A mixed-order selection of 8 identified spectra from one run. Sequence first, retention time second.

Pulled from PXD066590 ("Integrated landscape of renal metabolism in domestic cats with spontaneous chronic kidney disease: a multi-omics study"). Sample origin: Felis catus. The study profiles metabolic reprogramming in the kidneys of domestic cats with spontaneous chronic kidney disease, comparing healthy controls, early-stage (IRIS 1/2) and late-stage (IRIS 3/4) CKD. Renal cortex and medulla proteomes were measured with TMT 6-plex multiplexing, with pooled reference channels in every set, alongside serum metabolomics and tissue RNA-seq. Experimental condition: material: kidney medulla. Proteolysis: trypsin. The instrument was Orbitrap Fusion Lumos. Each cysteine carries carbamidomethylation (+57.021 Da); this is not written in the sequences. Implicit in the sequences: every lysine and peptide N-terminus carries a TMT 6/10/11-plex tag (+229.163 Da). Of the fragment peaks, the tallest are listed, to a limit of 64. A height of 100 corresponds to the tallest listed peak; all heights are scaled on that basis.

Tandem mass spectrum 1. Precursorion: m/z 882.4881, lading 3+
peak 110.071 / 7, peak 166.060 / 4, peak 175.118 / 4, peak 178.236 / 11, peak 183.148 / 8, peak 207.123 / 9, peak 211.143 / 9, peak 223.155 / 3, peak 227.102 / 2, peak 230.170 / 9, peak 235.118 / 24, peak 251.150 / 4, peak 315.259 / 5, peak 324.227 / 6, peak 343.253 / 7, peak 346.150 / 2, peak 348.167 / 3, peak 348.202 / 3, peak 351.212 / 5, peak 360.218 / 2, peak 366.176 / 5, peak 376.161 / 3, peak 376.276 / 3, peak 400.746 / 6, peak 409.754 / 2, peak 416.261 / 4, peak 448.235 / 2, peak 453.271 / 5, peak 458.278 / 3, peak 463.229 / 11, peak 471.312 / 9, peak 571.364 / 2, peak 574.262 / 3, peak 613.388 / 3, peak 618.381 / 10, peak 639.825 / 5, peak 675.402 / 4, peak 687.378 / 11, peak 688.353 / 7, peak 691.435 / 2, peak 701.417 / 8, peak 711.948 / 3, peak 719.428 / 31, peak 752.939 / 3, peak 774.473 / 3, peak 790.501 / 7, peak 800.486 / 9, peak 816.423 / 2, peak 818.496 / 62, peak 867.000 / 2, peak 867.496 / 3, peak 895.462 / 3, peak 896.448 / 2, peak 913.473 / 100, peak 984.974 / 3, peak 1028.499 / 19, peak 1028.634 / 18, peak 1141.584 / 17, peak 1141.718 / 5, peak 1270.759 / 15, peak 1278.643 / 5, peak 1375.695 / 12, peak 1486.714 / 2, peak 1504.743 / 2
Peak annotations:
y1 +R: 175.12
y3 +QI: 416.26
y6 +AAE: 687.38
y7 +E: 816.42
y8 +P: 913.47
y9 +D: 1028.50
y10 +L: 1141.58
y11 +H: 1278.64
y11 2+: 639.83
y12 +P: 1375.70
y12 2+: 688.35
y13 +E: 1504.74
b1 +I: 343.25
b2 +Q: 471.31
b3 +F: 618.38
b4 +T: 719.43
b5 +V: 818.50
b7 +PL: 1028.63
b8 +L: 1141.72
b9 +E: 1270.76
b11 2+ +PH: 752.94
b13 2+ +LD: 867.00
y8-H2O: 895.46
y8-NH3: 896.45
y8-H2O 2+: 448.24
y13-H2O: 1486.71
b4-H2O: 701.42
b5-H2O: 800.49
a1: 315.26
a4: 691.44
a5: 790.50
internal-PL-CO: 183.15
internal-PH-CO: 207.12
internal-PL: 211.14
internal-HL-CO: 223.16
internal-EP: 227.10
internal-PH: 235.12
internal-HL: 251.15
internal-PLL: 324.23
internal-PHL: 348.20
internal-HLD: 366.18
internal-PLLE: 453.27
internal-PHLD: 463.23
imm. H: 110.07
cleaved tag: 230.17
b13 2+ isotope: 867.50
Likeliest peptide: IQFTVPLLEPHLDPEAAEQIR - near certain, 99%
Retention time: 147.0 min

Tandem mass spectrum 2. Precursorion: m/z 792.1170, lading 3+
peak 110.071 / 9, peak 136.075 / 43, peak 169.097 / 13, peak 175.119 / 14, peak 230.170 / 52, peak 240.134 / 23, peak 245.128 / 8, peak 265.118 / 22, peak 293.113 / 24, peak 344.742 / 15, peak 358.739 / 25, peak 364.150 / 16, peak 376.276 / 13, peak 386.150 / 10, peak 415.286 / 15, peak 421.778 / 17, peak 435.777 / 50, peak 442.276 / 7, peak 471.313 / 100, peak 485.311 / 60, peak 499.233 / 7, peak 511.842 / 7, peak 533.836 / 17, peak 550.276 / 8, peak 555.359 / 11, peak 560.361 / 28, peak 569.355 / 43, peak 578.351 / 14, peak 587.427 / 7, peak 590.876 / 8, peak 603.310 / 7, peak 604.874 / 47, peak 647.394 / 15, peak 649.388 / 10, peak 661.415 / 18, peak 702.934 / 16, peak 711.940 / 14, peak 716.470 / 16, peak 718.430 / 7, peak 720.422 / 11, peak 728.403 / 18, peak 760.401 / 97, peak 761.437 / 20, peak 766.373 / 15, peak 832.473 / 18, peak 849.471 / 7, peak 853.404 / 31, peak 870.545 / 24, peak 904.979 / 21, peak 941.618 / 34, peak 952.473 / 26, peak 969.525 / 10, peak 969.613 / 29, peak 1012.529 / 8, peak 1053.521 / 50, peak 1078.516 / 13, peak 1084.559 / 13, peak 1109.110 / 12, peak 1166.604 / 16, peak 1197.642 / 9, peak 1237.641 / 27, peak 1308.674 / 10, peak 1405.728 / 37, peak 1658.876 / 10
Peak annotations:
y1 +R: 175.12
y5: 603.31
y6 +Y: 766.37
y7 +S: 853.40
y8 +V: 952.47
y9 +T: 1053.52
y10 +I: 1166.60
y11 +A: 1237.64
y12 +A: 1308.67
y13 +P: 1405.73
y16 +PGV: 1658.88
b1 +K: 587.43
b2 +E: 716.47
b2 2+: 358.74
b4 +PG: 870.55
b4 2+: 435.78
b5 +V: 969.61
b5 2+: 485.31
b6 2+ +P: 533.84
b7 2+ +A: 569.36
b8 2+ +A: 604.87
b9 2+ +I: 661.42
b10 2+ +T: 711.94
b10-H2O 2+: 702.93
a5: 941.62
internal-PA: 169.10
internal-PAA: 240.13
imm. Y: 136.08
cleaved tag: 230.17
Likeliest peptide: KEPGVPAAITVSYGELER - near certain, 99%
Retention time: 102.6 min

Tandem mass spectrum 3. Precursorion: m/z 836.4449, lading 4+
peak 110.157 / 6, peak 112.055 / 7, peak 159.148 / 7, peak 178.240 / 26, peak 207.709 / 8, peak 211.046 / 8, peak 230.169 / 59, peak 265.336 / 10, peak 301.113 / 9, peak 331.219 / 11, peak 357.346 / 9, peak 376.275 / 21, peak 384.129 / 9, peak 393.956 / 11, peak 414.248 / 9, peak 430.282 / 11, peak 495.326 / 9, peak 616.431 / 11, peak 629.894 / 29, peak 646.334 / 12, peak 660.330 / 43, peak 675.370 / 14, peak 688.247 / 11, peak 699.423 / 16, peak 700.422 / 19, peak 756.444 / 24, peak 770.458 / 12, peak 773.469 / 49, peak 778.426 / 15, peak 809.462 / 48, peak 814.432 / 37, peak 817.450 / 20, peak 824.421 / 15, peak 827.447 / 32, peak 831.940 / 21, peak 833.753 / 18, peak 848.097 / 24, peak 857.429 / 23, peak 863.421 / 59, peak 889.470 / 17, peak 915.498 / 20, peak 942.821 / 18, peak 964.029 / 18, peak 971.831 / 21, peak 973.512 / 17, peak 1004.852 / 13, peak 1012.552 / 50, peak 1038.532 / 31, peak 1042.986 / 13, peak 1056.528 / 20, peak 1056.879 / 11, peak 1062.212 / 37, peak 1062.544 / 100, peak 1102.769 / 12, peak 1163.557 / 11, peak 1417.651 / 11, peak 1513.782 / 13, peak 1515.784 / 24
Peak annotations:
y1 +K: 376.28
y5: 773.47
y8 2+ +GKA: 629.89
y11 2+ +TEE: 809.46
y13 2+ +PD: 915.50
y14 2+ +P: 964.03
y15 2+ +P: 1012.55
y15 3+: 675.37
y20 3+: 817.45
y22 3+ +SE: 889.47
y23 3+ +C: 942.82
y24 3+ +S: 971.83
y25 3+ +V: 1004.85
b1 +T: 331.22
b2 +V: 430.28
b10: 1163.56
b11 2+ +R: 660.33
b15 2+: 863.42
b18 2+ +TEE: 1042.99
b20 3+ +GK: 833.75
b21 3+ +A: 857.43
y5-NH3: 756.44
y6-NH3 2+: 414.25
precursor-H2O 4+: 831.94
cleaved tag: 230.17
Likeliest peptide: TVSCSEGAAARPPPDTEEGKAPSVNK - near certain, 99%
Retention time: 28.1 min

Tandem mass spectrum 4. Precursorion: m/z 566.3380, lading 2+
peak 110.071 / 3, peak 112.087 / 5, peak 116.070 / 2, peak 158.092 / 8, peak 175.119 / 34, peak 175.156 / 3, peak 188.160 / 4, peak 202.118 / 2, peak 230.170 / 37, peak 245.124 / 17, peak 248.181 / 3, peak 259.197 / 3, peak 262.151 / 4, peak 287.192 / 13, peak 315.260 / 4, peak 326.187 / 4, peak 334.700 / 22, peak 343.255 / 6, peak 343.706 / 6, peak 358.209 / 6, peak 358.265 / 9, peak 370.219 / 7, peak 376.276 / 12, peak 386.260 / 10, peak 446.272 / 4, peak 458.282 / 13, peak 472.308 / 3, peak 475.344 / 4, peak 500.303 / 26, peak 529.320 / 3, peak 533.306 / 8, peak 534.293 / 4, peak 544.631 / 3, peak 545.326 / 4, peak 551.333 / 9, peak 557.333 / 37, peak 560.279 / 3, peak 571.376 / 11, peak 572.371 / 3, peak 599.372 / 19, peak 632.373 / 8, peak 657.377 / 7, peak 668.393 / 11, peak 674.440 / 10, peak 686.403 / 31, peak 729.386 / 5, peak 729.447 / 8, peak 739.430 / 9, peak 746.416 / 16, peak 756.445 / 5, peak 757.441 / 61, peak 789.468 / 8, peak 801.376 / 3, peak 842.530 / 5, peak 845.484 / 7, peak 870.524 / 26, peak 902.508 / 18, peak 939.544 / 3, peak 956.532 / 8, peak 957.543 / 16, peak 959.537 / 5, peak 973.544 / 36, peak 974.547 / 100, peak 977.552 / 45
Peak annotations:
y1 +R: 175.12
y2 +S: 262.15
y4 +AL: 446.27
y5 +S: 533.31
y6 +V: 632.37
y7 +N: 746.42
y8 +V: 845.48
b1 +G: 287.19
b2 +V: 386.26
b3 +N: 500.30
b4 +V: 599.37
b5 +S: 686.40
b6 +A: 757.44
b7 +L: 870.52
y1-NH3: 158.09
y2-NH3: 245.12
y3-NH3: 358.21
y7-NH3: 729.39
b5-H2O: 668.39
b6-H2O: 739.43
b8-H2O: 939.54
a1: 259.20
a2: 358.27
a3: 472.31
a4: 571.38
a6: 729.45
a7: 842.53
precursor-H2O 2+: 557.33
imm. R-NH3: 112.09
cleaved tag: 230.17
Likeliest peptide: GVNVSALSR - near certain, 99%
Retention time: 35.2 min

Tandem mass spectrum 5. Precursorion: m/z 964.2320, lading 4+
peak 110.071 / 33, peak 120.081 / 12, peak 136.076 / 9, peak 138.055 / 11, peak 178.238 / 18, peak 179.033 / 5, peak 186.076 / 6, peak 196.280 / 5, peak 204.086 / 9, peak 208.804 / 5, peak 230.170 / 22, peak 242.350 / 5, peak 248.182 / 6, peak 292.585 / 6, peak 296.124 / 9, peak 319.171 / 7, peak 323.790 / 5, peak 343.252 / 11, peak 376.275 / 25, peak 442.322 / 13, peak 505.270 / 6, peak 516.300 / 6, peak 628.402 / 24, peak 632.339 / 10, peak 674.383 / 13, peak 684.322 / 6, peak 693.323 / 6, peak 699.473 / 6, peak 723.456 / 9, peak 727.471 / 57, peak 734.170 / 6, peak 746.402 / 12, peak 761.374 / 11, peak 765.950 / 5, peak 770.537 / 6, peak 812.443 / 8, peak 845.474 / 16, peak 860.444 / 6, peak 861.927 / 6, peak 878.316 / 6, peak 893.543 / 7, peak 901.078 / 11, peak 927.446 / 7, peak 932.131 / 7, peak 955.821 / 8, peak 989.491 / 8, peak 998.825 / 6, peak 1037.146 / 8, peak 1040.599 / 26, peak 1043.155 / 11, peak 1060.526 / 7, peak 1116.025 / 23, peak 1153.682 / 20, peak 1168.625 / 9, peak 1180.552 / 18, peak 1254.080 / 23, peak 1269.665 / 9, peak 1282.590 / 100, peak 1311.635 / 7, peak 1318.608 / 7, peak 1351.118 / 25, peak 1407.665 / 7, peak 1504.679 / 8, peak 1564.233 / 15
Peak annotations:
y3 +SGR: 319.17
y6 +LAE: 632.34
y7 +E: 761.37
y8 +V: 860.44
y9 +E: 989.49
y10 +A: 1060.53
y12 +EE: 1318.61
y14 +GE: 1504.68
y21 2+: 1116.03
y22 2+ +E: 1180.55
y23 2+ +F: 1254.08
y24 2+ +G: 1282.59
y25 2+ +H: 1351.12
y25 3+: 901.08
y26 2+ +L: 1407.67
y29 2+ +PSE: 1564.23
y29 3+: 1043.16
b1 +L: 343.25
b2 +V: 442.32
b3 +W: 628.40
b4 +V: 727.47
b7 +PSE: 1040.60
b8 +L: 1153.68
b10 2+ +HG: 674.38
b12 2+ +FE: 812.44
b23 3+: 932.13
b24 3+ +A: 955.82
b25 3+ +E: 998.83
b6-H2O: 893.54
a4: 699.47
imm. H: 110.07
imm. F: 120.08
cleaved tag: 230.17
Likeliest peptide: LVWVPSELHGFEAAALRDEGEEEAEVELAESGR - near certain, 99%
Retention time: 148.4 min

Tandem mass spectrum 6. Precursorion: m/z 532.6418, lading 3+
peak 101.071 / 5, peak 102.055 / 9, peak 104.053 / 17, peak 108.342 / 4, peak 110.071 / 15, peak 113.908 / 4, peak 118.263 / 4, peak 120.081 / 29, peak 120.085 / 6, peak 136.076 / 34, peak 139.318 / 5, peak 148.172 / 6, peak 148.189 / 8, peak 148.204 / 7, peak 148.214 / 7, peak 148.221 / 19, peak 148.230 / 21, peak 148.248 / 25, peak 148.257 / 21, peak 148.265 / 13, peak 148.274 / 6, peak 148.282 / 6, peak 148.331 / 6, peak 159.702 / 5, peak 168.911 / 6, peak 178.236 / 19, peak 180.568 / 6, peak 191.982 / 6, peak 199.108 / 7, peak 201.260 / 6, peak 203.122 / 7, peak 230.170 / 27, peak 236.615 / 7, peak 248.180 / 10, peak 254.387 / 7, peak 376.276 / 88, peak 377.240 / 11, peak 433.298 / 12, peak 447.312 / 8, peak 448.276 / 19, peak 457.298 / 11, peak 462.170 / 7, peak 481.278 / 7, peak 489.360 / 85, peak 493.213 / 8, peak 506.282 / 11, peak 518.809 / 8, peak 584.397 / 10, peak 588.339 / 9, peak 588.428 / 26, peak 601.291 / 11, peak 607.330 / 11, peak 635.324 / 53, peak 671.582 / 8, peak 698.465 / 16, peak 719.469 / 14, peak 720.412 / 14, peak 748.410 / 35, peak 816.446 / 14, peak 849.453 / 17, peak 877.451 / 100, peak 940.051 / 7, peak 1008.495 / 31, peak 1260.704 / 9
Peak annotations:
y1 +K: 376.28
y2 +L: 489.36
y3 +V: 588.43
y4 +M: 719.47
b1 +F: 377.24
b2 +E: 506.28
b3 +E: 635.32
b4 +L: 748.41
b5 +E: 877.45
b6 +M: 1008.50
a3: 607.33
a4: 720.41
a5: 849.45
imm. E: 102.06
imm. M: 104.05
imm. F: 120.08
cleaved tag: 230.17
Likeliest peptide: FEELEMVLK - near certain, 99%
Retention time: 147.7 min

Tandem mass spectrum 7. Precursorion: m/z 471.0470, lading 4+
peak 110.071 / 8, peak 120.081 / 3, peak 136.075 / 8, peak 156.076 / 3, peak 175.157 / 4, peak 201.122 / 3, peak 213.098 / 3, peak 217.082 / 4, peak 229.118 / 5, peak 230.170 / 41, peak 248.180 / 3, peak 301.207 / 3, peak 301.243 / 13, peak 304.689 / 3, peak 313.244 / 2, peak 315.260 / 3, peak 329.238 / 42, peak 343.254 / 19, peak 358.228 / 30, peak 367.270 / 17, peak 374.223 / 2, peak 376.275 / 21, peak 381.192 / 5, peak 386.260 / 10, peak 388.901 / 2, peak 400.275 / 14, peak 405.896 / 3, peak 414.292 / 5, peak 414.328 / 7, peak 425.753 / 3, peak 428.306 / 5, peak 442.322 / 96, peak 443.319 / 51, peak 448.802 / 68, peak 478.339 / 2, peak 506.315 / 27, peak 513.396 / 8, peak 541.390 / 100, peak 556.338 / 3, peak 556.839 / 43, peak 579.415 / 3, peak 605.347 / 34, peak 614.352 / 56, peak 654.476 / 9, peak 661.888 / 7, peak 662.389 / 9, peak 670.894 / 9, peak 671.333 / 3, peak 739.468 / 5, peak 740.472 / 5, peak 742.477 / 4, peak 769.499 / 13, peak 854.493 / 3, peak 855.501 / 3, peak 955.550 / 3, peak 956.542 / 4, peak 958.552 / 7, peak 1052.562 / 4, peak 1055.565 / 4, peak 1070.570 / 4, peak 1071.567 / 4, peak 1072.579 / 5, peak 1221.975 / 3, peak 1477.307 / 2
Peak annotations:
y1 +K: 376.28
y2 2+ +K: 367.27
y3 2+ +Y: 448.80
y4 2+ +D: 506.32
y5 2+ +T: 556.84
y6 2+ +D: 614.35
y7 2+ +L: 670.89
b1 +V: 329.24
b2 +L: 442.32
b3 +V: 541.39
b4 +L: 654.48
b5 +D: 769.50
y6-H2O 2+: 605.35
y7-H2O 2+: 661.89
a1: 301.24
a2: 414.33
a3: 513.40
internal-LD-CO: 201.12
internal-DT: 217.08
internal-LD: 229.12
imm. Y: 136.08
cleaved tag: 230.17
y7-H2O 2+ isotope: 662.39
Likeliest peptide: VLVLDTDYKK - near certain, 99%
Retention time: 94.6 min

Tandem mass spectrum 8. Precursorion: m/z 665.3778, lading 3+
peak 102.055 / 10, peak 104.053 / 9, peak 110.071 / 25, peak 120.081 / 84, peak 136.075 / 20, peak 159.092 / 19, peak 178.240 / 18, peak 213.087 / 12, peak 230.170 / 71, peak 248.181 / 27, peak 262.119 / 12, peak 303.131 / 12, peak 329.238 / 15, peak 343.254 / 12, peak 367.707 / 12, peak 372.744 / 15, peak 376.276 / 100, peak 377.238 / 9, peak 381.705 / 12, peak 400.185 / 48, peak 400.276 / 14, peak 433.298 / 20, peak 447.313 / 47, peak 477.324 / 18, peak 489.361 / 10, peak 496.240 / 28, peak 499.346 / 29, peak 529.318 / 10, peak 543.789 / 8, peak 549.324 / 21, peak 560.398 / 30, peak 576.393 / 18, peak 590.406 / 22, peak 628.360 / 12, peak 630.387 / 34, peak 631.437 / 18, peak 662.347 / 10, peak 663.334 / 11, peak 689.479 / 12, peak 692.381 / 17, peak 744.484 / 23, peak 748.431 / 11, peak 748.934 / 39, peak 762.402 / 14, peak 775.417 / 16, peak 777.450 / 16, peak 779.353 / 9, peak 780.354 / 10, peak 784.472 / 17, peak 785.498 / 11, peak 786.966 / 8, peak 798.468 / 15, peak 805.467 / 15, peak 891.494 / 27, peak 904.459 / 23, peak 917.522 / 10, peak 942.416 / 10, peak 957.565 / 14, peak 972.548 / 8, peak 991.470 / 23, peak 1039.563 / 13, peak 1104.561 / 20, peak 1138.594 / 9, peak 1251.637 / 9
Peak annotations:
y1 +K: 376.28
y3 +TV: 576.39
y5 +PA: 744.48
y5 2+: 372.74
b1 +V: 329.24
b2 +A: 400.28
b3 +V: 499.35
b4 +M: 630.39
b5 +F: 777.45
b6 +N: 891.49
imm. M: 104.05
imm. F: 120.08
cleaved tag: 230.17
Likeliest peptide: VAVMFNFPDPATVK - near certain, 98%
Likely also present: TFAPEEISAMVLTK, 3+, precursor 665.71. Ions: y2 477.32, b3 549.32, y3 590.41, y4 689.48, b5 775.42, b6 904.46
Retention time: 147.7 min